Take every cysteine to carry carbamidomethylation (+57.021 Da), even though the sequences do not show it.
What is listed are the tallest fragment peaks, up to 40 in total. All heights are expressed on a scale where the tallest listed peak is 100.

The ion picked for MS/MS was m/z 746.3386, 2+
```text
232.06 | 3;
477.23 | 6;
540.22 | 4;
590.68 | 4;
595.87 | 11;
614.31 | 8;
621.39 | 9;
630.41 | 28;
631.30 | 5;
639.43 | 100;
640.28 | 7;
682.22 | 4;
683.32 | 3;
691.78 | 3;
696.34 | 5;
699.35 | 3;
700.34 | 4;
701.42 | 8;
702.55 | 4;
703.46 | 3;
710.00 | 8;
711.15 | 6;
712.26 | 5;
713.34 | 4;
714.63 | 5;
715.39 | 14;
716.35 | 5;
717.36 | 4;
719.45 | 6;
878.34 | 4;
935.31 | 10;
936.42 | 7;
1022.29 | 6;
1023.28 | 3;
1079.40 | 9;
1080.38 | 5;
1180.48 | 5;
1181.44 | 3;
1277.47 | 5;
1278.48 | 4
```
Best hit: [+27.9949]-SVPTGSGYTHSNEK
How sure: weak
Lower-ranked matches: S[+27.9949]VPTGSGYTHSNEK (very weak)
Precursor neutral mass: 1490.663 Da
Peak assignments, taking the likeliest candidate:
| m/z | ion |
|---|---|
| 477.23 | y4+ |
| 590.68 | y11++ |
| 614.31 | y5+ or b7+ |
| 630.41 | y12-H2O++ |
| 639.43 | y12++ |
| 715.39 | y6+ |
| 716.35 | y6+ 13C |
| 935.31 | y8+ |
| 936.42 | y8+ 13C |
| 1022.29 | y9+ |
| 1023.28 | y9+ 13C |
| 1079.40 | y10+ |
| 1080.38 | y10+ 13C |
| 1180.48 | y11+ |
| 1181.44 | y11+ 13C |
| 1277.47 | y12+ |
| 1278.48 | y12+ 13C |

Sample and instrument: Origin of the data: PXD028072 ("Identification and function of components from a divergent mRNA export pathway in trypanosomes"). The sample comes from Trypanosoma cruzi Dm28c. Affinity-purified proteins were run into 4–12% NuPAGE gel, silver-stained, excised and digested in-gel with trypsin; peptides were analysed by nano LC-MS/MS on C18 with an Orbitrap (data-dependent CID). Experimental condition: strain: Dm28c; genotype: wild type. The digestion used trypsin. MS used: LTQ Orbitrap XL ETD. The fragment scans are low resolution (about ±0.5 m/z).